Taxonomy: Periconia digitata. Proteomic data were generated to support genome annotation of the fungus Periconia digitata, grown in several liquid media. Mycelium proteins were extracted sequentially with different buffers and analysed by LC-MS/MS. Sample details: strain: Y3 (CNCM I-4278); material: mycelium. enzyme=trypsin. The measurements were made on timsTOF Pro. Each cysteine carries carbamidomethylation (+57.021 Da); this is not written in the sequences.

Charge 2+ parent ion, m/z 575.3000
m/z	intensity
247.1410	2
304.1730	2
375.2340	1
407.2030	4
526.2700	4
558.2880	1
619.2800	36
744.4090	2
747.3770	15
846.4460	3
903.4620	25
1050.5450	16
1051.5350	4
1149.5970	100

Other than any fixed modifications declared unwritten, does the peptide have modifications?
No, there is none to report.

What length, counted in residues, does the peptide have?
Peptide length = 10 residues.

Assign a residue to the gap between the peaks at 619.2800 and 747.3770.
The peaks are 128.0970 apart, matching lysine (K) with residue mass 128.0950.

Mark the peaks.
y3 407.2030
y5 619.2800
y6 747.3770
y7 846.4460
y8 903.4620
y9 1050.5450
b2 247.1410
prec 1149.5970

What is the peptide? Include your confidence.
VFGVKPDMTR, 99%

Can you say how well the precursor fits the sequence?
Since the calculated m/z is 575.3079, the error works out to -13.7 ppm.